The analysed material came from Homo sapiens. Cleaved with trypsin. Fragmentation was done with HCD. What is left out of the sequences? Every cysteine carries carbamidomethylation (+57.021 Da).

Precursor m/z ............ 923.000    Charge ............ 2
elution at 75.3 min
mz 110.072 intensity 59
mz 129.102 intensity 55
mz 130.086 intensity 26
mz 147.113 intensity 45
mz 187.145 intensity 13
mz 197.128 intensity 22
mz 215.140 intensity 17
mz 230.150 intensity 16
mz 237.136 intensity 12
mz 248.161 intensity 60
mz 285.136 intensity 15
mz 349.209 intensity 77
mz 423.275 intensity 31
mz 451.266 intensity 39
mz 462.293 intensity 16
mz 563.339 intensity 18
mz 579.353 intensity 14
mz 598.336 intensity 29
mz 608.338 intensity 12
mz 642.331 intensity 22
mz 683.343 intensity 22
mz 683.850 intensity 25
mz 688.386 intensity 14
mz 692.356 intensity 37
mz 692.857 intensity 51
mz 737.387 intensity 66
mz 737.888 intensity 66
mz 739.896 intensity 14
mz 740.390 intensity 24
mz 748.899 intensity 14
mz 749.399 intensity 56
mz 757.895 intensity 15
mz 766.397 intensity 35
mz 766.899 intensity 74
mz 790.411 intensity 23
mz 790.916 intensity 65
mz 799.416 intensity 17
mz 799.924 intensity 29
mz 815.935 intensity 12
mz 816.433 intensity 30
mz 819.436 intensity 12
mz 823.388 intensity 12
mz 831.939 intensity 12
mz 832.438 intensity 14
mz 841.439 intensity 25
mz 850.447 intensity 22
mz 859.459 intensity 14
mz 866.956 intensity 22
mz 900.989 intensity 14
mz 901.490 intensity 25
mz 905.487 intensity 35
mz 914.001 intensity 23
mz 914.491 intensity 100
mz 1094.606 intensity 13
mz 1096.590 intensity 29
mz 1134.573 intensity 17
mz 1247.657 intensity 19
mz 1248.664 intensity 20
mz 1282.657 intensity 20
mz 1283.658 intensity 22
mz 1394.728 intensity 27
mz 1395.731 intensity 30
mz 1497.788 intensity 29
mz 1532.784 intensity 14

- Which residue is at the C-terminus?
  Lysine (K)

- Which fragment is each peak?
  y1 = 147.113; y2 = 248.161; y3 = 349.209; y4 = 462.293; y5 = 563.339; y7 = 749.399; y10 = 1134.573; y11 = 1247.657; y12 = 1394.728; y13^2 = 766.397; y14^2 = 815.935; b2 = 215.140; b4 = 451.266; b5 = 598.336; b9 = 1096.590; b11 = 1282.657; b12^2 = 692.356; b13^2 = 748.899; b14^2 = 799.416; y1-H2O = 129.102; y1-NH3 = 130.086; y2-H2O = 230.150; b2-H2O = 197.128; b12-H2O^2 = 683.343; b12-NH3^2 = 683.850; b13-H2O^2 = 739.896; b13-NH3^2 = 740.390; b14-H2O^2 = 790.411; b14-NH3^2 = 790.916; b15-NH3^2 = 841.439; a2 = 187.145; a4 = 423.275; precursor-H2O^2 = 914.001; precursor-NH3^2 = 914.491; int VH = 237.136; int HF = 285.136; imm(H) = 110.072; b12^2 13C = 692.857; b14^2 13C = 799.924; y11 13C = 1248.664; b11 13C = 1283.658; y12 13C = 1395.731

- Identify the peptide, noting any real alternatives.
  ITVHFINRDGETLTTK - 99%